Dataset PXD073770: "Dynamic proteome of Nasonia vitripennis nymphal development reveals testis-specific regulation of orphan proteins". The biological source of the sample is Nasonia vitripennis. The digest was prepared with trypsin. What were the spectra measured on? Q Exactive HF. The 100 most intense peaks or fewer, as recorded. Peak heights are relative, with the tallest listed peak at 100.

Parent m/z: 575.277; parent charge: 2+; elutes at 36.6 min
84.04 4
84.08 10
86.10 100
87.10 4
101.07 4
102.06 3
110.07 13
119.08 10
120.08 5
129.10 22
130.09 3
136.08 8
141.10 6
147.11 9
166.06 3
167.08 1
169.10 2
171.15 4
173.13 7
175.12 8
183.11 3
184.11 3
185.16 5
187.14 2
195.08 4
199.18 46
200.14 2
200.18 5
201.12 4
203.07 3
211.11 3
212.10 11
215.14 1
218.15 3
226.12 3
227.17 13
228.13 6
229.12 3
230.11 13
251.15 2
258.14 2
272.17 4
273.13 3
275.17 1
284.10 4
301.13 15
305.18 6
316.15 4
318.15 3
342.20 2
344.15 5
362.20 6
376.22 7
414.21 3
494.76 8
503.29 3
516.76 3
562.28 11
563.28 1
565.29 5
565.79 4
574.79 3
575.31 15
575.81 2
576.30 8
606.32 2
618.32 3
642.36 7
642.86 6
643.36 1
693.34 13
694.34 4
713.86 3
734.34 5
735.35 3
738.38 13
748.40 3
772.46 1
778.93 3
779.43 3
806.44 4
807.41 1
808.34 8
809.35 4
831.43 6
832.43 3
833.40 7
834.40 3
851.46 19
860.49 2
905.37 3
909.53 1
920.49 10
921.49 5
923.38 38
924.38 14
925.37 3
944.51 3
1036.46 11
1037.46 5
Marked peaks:
- y1 +K, 147.11
- y2 +A, 218.15
- y3 +S, 305.18
- y4 +A, 376.22
- y6 +GE, 562.28
- y8 +DM, 808.34
- y9 +D, 923.38
- y10 +L, 1036.46
- b2 +IL, 227.17
- b3 +D, 342.20
- y1-H2O, 129.10
- y1-NH3, 130.09
- y2-H2O, 200.14
- y2-NH3, 201.12
- y6-NH3^2, 273.13
- y9-H2O, 905.37
- a2, 199.18
- int. ASA-H2O, 212.10
- int. LD, 229.12
- int. ASA, 230.11
- imm E-H2O, 84.04
- imm K-NH3, 84.08
- imm L/I, 86.10
- imm E, 102.06
- imm L/I iso1, 87.10
- a2 iso1, 200.18
- y6 iso1, 563.28
- y8 iso1, 809.35
- y9 iso1, 924.38
- y10 iso1, 1037.46
Likeliest peptide: ILDDMGEASAK (0.99)
Modified residues: none
Molecular formula: C47H80N12O19S
Theoretical neutral mass: 1148.5383 Da
Share of listed intensity explained: 52%
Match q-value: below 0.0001